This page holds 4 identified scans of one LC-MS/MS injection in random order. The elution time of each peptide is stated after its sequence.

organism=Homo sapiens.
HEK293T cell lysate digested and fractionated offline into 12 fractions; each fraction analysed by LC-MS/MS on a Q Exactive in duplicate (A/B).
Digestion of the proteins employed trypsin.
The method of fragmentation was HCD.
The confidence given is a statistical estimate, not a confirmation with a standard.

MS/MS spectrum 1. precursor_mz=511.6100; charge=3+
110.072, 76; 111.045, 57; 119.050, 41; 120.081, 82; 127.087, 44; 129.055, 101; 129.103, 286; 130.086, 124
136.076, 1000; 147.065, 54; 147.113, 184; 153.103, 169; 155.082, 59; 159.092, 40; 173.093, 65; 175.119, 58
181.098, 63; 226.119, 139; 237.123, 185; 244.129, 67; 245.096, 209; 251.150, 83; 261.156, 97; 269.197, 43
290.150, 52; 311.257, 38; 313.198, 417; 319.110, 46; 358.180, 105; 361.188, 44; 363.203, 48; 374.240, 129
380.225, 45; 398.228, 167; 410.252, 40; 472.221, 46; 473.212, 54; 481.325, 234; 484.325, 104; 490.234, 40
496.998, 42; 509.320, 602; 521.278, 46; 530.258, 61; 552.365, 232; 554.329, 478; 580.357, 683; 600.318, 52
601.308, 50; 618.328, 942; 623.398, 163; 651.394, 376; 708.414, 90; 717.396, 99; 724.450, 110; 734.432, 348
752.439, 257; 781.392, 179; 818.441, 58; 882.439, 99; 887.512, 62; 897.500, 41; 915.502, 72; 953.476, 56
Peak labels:
ion	m/z
y1	147.113
y2	261.156
y3	374.240
y4	521.278
y5	618.328
y6	781.392
y7	882.439
y8	953.476
b3	313.198
b4	410.252
b5	509.320
b6	580.357
b7	651.394
b8	752.439
b9	915.502
y1-18	129.103
y1-17	130.086
y2-17	244.129
y5-64	554.329
y6-64	717.396
y7-64	818.441
b2-17^2+	120.081
b8-18	734.432
b9-18	897.500
a5	481.325
a6	552.365
a7	623.398
a8	724.450
a9	887.512
GP-28 internal	127.087
GP internal	155.082
AT internal	173.093
PM(+15.99) internal	245.096
PM(+15.99)L internal	358.180
PM(+15.99)LN internal	472.221
immonium Y	136.076
Proposed peptides:
- RVGPVAATYPM(+15.99)LNK	very likely, 90%
Eluted at 94.8 min

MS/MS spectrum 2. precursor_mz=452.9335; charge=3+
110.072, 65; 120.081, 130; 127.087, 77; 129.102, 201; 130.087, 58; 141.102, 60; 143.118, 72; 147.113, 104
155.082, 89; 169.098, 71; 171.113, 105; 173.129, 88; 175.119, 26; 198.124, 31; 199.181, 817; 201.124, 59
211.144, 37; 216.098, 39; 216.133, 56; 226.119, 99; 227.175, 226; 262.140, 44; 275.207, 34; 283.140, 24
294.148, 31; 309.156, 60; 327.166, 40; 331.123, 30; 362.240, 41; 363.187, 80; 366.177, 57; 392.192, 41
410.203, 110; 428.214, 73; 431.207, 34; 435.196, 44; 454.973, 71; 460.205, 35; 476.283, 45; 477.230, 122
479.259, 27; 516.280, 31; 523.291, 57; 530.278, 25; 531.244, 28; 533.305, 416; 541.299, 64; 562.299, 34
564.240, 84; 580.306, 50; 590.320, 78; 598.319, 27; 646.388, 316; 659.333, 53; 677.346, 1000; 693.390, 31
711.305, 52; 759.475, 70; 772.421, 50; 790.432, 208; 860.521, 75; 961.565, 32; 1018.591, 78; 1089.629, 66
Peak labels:
ion	m/z
y1	147.113
y2	275.207
y3	362.240
y4	476.283
y5	533.305
y6	646.388
y7	759.475
y8	860.521
y9	961.565
y10	1018.591
y11	1089.629
b2	171.113
b7	598.319
y1-18	129.102
y1-17	130.087
y5-17	516.280
b6-18	479.259
b7-18	580.306
b8-18	693.390
a2	143.118
GPA internal	226.119
GPAG internal	283.140
PAGT internal	327.166
PAGTT internal	428.214
PAGTTI internal	541.299
Proposed peptides:
- LGPAGTTILGNSKK	near certain, 99%
Eluted at 84.1 min

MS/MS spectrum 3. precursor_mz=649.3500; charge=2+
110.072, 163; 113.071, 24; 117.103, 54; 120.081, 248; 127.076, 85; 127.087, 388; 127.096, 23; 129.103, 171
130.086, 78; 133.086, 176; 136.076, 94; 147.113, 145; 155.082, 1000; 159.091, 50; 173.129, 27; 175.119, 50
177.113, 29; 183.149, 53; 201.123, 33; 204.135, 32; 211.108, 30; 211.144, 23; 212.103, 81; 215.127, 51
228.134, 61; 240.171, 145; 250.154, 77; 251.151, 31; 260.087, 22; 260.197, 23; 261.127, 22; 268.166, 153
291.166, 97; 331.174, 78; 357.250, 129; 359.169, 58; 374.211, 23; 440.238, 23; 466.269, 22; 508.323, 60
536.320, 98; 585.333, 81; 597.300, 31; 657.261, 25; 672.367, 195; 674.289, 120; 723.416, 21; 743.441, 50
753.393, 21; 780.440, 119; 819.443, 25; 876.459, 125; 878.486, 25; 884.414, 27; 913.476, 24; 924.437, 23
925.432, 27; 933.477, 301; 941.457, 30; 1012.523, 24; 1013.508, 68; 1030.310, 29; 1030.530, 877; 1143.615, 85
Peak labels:
ion	m/z
y1	147.113
y2	260.197
y3	357.250
y6	585.333
y7	672.367
y8	819.443
y9	876.459
y10	933.477
y11	1030.530
y12	1143.615
b2	155.082
b3	268.166
b11	941.457
y1-18	129.103
y1-17	130.086
y11-18	1012.523
y11-17	1013.508
b3-18	250.154
a2	127.087
a3	240.171
PL-28 internal	183.149
PL internal	211.144
NP internal	212.103
PGGF internal	359.169
immonium F	120.081
Proposed peptides:
- GPLPGGFSGGNPLK	near certain, 99%
Eluted at 140.0 min

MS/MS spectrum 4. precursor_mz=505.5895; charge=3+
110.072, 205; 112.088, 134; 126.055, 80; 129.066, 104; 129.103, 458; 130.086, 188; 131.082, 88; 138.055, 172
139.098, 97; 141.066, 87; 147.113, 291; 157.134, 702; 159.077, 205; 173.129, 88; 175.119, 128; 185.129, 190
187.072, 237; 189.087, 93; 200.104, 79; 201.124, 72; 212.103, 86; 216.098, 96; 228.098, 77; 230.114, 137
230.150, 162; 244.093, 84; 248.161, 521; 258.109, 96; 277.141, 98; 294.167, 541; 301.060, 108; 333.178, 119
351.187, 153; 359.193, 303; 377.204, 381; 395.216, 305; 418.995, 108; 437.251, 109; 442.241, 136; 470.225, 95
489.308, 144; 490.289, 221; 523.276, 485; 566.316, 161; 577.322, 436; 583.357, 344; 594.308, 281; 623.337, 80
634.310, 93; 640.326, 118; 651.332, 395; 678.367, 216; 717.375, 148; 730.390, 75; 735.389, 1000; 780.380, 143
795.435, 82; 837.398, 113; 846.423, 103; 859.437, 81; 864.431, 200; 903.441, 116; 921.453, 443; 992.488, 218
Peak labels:
ion	m/z
y1	147.113
y2	248.161
y3	377.204
y4	490.289
y5	577.322
y6	678.367
y7	735.389
y8	864.431
y9	921.453
y10	992.488
b2	294.167
b3	395.216
b4	523.276
b5	594.308
b6	651.332
b7	780.380
b8	837.398
b12^2+	634.310
y1-18	129.103
y1-17	130.086
y2-18	230.150
y3-18	359.193
y7-18	717.375
y8-18	846.423
y9-18	903.441
b2-17	277.141
a5	566.316
a6	623.337
AG internal	129.066
GT-28 internal	131.082
GT-18 internal	141.066
GT internal	159.077
SL-28 internal	173.129
GE internal	187.072
TS internal	189.087
QA internal	200.104
SL internal	201.124
TQ-18 internal	212.103
TQ internal	230.114
GEG internal	244.093
AGE internal	258.109
immonium H	110.072
immonium R-17	112.088
Proposed peptides:
- RHTQAGEGTSLETK	near certain, 99%
Eluted at 29.3 min